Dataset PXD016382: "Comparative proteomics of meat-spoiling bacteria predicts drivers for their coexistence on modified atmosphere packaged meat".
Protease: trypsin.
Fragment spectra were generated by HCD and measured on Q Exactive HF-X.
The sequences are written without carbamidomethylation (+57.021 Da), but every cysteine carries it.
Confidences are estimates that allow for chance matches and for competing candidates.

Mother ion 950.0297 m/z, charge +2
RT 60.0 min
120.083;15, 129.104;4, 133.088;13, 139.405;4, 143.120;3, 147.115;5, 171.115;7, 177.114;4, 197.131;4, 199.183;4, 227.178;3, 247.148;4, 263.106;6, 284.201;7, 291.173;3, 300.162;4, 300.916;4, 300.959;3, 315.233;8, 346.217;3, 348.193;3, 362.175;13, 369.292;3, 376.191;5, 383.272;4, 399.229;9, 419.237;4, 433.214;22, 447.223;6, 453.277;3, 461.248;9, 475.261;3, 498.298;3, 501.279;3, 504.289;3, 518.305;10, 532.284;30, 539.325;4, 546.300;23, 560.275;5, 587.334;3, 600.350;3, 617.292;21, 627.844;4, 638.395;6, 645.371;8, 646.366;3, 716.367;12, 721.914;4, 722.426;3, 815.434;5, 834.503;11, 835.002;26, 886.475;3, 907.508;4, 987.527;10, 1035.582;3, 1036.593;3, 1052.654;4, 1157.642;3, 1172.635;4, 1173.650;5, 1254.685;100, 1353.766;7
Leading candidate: VAIDFVPGITAVVGPN(+0.98)GSGK, fairly high, 95%
Calculated mass: 1898.0149 Da
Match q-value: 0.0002
Protein match: Chromosome partition protein Smc (smc, A0A2X0QQ28)
Protein positions: 18-37
Protein's organism: Brochothrix thermosphacta
Precursor neutral mass: 1898.045 Da
Fragment ions:
120.083;15 imm. F, 129.104;4 y1-H2O, 133.088;13 ?, 139.405;4 ?, 143.120;3 a2, 147.115;5 y1, 171.115;7 b2, 177.114;4 ?, 197.131;4 int(VP), 199.183;4 ?, 227.178;3 ?, 247.148;4 int(FV), 263.106;6 int(DF), 284.201;7 b3, 291.173;3 y3, 300.162;4 int(AID), 300.916;4 ?, 300.959;3 ?, 315.233;8 ?, 346.217;3 ?, 348.193;3 y4, 362.175;13 int(DFV), 369.292;3 ?, 376.191;5 int(IDF), 383.272;4 ?, 399.229;9 b4, 419.237;4 ?, 433.214;22 ?, 447.223;6 ?, 453.277;3 ?, 461.248;9 ?, 475.261;3 int(IDFV), 498.298;3 ?, 501.279;3 ?, 504.289;3 ?, 518.305;10 a5, 532.284;30 ?, 539.325;4 int(PGITAV), 546.300;23 b5, 560.275;5 y6, 587.334;3 ?, 600.350;3 ?, 617.292;21 y7, 627.844;4 y14++, 638.395;6 ?, 645.371;8 b6, 646.366;3 ?, 716.367;12 y8, 721.914;4 ?, 722.426;3 ?, 815.434;5 y9, 834.503;11 ?, 835.002;26 ?, 886.475;3 y10, 907.508;4 ?, 987.527;10 y11, 1035.582;3 ?, 1036.593;3 ?, 1052.654;4 ?, 1157.642;3 y13, 1172.635;4 ?, 1173.650;5 ?, 1254.685;100 y14, 1353.766;7 y15